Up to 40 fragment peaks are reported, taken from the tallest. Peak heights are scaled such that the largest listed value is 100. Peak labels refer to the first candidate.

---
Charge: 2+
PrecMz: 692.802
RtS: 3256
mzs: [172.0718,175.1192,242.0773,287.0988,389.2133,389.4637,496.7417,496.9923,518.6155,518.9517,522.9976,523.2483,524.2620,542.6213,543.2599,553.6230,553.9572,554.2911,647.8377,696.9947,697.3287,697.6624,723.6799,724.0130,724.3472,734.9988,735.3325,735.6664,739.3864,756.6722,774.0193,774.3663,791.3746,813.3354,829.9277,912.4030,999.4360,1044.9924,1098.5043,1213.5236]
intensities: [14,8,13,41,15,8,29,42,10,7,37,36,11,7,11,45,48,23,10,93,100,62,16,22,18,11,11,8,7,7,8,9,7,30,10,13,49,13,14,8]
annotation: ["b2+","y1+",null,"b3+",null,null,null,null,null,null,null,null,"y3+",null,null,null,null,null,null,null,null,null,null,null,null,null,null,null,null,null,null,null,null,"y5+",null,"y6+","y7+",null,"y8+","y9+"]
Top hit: [+57.0215]-GGDVSVC[+57.0215]EWYR
Estimated confidence: 65%

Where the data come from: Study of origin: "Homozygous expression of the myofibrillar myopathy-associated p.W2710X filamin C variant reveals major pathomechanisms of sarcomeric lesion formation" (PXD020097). Species: Mus musculus. Recorded for this sample: material: soleus muscle fiber sarcoplasm, laser-microdissected; extract: tryptic digest. Protein cleavage by trypsin. What were the spectra measured on? Q Exactive.